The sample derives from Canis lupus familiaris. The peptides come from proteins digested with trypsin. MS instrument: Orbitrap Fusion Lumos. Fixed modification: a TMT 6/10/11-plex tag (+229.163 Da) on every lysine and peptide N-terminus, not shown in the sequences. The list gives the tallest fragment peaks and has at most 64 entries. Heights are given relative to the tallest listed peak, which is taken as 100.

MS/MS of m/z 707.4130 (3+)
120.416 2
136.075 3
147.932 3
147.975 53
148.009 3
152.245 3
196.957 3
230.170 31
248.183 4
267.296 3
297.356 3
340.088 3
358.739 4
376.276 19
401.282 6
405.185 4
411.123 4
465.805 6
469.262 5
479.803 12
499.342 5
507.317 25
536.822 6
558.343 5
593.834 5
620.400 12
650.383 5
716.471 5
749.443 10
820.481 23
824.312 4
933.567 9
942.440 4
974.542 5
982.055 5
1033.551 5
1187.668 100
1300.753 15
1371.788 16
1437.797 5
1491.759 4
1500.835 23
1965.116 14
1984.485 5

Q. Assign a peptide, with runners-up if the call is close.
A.
1. EKLENDIAEIMK (confidence 0.99)

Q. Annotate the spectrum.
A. 230.17 (whole tag), 358.74 (b(2)^2), 376.28 (y(1)), 479.80 (b(4)^2), 507.32 (y(2)), 536.82 (b(5)^2), 620.40 (y(3)), 716.47 (b(2)), 749.44 (y(4)), 820.48 (y(5)), 933.57 (y(6)), 1187.67 (b(6)), 1300.75 (b(7)), 1371.79 (b(8)), 1500.84 (b(9))